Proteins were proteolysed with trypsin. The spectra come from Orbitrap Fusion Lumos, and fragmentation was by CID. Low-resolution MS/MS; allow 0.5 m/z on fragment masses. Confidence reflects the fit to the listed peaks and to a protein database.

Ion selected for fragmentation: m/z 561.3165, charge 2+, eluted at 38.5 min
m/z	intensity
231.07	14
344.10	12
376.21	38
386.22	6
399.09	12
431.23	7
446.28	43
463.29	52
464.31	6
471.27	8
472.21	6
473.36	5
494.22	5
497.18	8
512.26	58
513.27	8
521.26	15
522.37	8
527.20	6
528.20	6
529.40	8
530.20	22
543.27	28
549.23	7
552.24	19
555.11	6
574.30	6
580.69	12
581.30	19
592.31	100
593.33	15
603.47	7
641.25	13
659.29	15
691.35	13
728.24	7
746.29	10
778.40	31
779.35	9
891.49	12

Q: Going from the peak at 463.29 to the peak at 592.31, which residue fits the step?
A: The gap comes to 129.02. The residue that fits is glutamate (E), residue mass 129.04.

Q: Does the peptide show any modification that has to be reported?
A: Yes: a TMT 6/10/11-plex tag on K8.

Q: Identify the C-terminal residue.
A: K, lysine.

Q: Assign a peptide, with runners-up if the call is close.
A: TEISVESK[+229.1629]
Conf.: 99%

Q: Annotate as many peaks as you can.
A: b_2 231.07, b_3 344.10, y_1 376.21, b_4 431.23, y_6++ or y_2-NH3 446.28, y_2 463.29, y_2 13C 464.31, b_5-H2O 512.26, b_5-H2O 13C 513.27, b_5 530.20, p-H2O++ 552.24, y_3-H2O 574.30, y_3 592.31, y_3 13C 593.33, b_6-H2O 641.25, b_6 659.29, y_4 691.35, b_7-H2O 728.24, b_7 746.29, y_5 778.40, y_5 13C 779.35, y_6 891.49

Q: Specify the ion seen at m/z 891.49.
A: It is y_6 at m/z 891.49: the last 6 residues (ISVESK), charge 1+.

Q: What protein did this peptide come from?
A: Twinfilin-2 (TWF2, Q6IBS0), residues 164 to 171.

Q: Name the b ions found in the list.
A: b2, b3, b4, b5, b6 and b7.